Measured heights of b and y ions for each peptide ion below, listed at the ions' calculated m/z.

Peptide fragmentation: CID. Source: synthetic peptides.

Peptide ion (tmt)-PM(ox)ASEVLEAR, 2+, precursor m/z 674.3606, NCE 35
246.156: 999 y_2
587.351: 500 y_5
761.370: 250 b_5
860.439: 250 b_6
1102.565: 749 b_8

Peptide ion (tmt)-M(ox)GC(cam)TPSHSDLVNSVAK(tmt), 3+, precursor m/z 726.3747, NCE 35
376.276: 328 y_1
377.206: 82 b_1
447.313: 753 y_2
480.308: 16 y_7(2+)
508.728: 115 b_7(2+)
537.821: 65 y_8(2+)
546.381: 328 y_3
552.244: 197 b_8(2+)
581.337: 49 y_9(2+)
594.258: 49 b_3
609.758: 770 b_9(2+)
633.413: 393 y_4
649.867: 98 y_10(2+)
666.300: 999 b_10(2+)
693.383: 213 y_11(2+)
695.305: 770 b_4
715.834: 557 b_11(2+)
741.909: 33 y_12(2+)
747.456: 737 y_5
772.855: 557 b_12(2+)
792.358: 33 b_5
816.371: 508 b_13(2+)
846.525: 295 y_6
865.906: 229 b_14(2+)
872.448: 16 y_14(2+)
879.390: 98 b_6
900.959: 49 y_15(2+)
901.424: 393 b_15(2+)
959.609: 98 y_7
1016.449: 49 b_7
1074.636: 65 y_8
1103.481: 16 b_8
1161.668: 65 y_9

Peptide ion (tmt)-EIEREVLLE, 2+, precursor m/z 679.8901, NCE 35
261.145: 50 y_2
359.213: 100 b_1
379.224: 100 b_4(2+)
443.745: 200 b_5(2+)
472.297: 70 b_2
473.297: 10 y_4
493.279: 280 b_6(2+)
549.821: 759 b_7(2+)
601.339: 160 b_3
602.340: 40 y_5
606.363: 999 b_8(2+)
757.441: 20 b_4
758.441: 150 y_6
886.483: 20 b_5
887.483: 60 y_7
985.552: 60 b_6
1000.567: 140 y_8
1098.636: 130 b_7
1211.720: 20 b_8

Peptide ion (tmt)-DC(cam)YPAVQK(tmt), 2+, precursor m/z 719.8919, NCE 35
345.197: 190 b_1
376.276: 210 y_1
386.250: 10 y_5(2+)
504.334: 290 y_2
505.228: 320 b_2
603.403: 140 y_3
668.291: 529 b_3
674.440: 120 y_4
765.344: 40 b_4
771.493: 999 y_5
836.381: 190 b_5
934.556: 210 y_6
935.449: 320 b_6
1063.508: 190 b_7
1094.587: 250 y_7

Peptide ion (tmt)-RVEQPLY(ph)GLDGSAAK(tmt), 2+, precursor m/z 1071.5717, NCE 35
376.276: 430 y_1
386.271: 70 b_1
445.761: 30 y_7(2+)
447.313: 100 y_2
474.272: 30 y_8(2+)
485.340: 50 b_2
518.350: 60 y_3
595.786: 20 y_9(2+)
598.307: 20 b_7(2+)
605.382: 60 y_4
614.382: 300 b_3
626.818: 40 b_8(2+)
652.328: 20 y_10(2+)
662.403: 999 y_5
683.360: 20 b_9(2+)
700.855: 60 y_11(2+)
740.874: 30 b_10(2+)
742.441: 420 b_4
764.884: 20 y_12(2+)
769.384: 30 b_11(2+)
777.430: 90 y_6
812.900: 40 b_12(2+)
829.405: 20 y_13(2+)
839.494: 40 b_5
848.419: 40 b_13(2+)
878.940: 60 y_14(2+)
883.937: 100 b_14(2+)
890.514: 80 y_7
947.536: 200 y_8
952.578: 170 b_6
1190.566: 70 y_9
1195.607: 100 b_7
1252.629: 50 b_8
1303.650: 50 y_10
1365.713: 80 b_9
1400.702: 539 y_11
1480.740: 999 b_10
1528.761: 30 y_12
1537.761: 30 b_11
1624.793: 10 b_12
1695.830: 40 b_13
1756.872: 80 y_14
1766.868: 120 b_14

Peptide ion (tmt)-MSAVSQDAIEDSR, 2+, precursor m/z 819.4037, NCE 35
262.151: 539 y_2
361.211: 80 b_1
377.178: 190 y_3
448.243: 140 b_2
506.221: 20 y_4
519.280: 300 b_3
618.348: 270 b_4
619.305: 160 y_5
639.302: 30 y_12(2+)
690.342: 999 y_6
705.380: 170 b_5
805.369: 150 y_7
833.439: 80 b_6
933.427: 30 y_8
948.466: 929 b_7
1019.503: 180 b_8
1020.459: 370 y_9
1119.528: 90 y_10
1132.587: 170 b_9
1190.565: 110 y_11
1261.630: 220 b_10
1277.597: 170 y_12
1376.656: 979 b_11
1463.689: 60 b_12

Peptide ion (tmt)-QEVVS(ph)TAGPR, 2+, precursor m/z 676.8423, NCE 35
251.143: 10 y_5(2+)
272.172: 150 y_2
329.193: 250 y_3
334.642: 10 y_6(2+)
358.229: 190 b_1
384.176: 20 y_7(2+)
400.230: 180 y_4
433.710: 60 y_8(2+)
487.271: 539 b_2
498.232: 20 y_9(2+)
501.278: 999 y_5
586.340: 350 b_3
668.276: 569 y_6
685.408: 190 b_4
767.345: 90 y_7
852.407: 30 b_5
866.413: 210 y_8
995.456: 80 y_9
1024.491: 160 b_7
1081.513: 130 b_8
1178.566: 250 b_9